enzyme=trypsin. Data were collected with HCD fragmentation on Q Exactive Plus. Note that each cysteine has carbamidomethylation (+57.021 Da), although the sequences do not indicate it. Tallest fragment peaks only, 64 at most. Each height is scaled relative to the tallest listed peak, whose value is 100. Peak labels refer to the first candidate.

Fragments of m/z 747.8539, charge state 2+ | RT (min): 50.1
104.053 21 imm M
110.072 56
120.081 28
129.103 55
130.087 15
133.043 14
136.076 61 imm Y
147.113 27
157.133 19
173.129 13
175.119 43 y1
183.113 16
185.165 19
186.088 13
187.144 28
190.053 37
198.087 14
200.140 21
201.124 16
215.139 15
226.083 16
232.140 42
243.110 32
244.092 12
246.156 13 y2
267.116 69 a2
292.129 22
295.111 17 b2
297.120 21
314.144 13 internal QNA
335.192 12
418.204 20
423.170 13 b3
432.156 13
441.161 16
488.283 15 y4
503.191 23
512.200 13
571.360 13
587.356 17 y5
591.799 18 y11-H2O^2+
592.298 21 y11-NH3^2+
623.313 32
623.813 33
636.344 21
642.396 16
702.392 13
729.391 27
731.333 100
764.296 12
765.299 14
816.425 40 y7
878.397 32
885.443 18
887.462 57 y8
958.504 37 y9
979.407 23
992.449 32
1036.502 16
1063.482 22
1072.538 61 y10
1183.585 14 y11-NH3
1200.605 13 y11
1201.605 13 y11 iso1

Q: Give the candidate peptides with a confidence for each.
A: MYQNAANDVELAR (99%)